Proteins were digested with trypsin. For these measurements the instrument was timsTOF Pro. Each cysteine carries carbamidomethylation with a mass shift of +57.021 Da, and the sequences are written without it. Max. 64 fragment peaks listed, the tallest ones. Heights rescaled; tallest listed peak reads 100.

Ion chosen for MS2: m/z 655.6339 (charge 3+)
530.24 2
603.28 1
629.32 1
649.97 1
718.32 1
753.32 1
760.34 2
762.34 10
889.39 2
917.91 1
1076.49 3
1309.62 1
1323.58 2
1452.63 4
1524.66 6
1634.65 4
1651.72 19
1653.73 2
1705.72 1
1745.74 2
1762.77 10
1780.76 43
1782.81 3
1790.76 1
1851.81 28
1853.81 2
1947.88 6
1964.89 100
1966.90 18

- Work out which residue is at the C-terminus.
  It is lysine (K).

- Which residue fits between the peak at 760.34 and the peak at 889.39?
  For a gap of 129.05, the match is glutamate (E), with residue mass 129.04.

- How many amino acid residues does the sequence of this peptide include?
  16 amino acid residues.

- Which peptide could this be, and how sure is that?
  LAEQAERYDEMVDHMK - 0.99

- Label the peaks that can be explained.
  530.24 y4+, 603.28 b10++, 649.97 prec-NH3+++, 718.32 b12++, 753.32 y12-H2O++, 760.34 y6+, 762.34 y12++, 889.39 y7+, 917.91 y15-NH3++, 1076.49 b9+, 1323.58 y10+, 1452.63 y11+, 1651.72 y13+, 1762.77 y14-H2O+, 1780.76 y14+, 1851.81 y15+, 1964.89 prec+

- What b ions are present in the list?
  b9, b10 and b12.

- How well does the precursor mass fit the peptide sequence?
  theoretical_mz=655.6329; error=+1.6 ppm.

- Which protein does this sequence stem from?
  14-3-3 protein (AM587_10008175, W2MRI8), residues 12 to 27 (other genes whose proteins hold it: 1).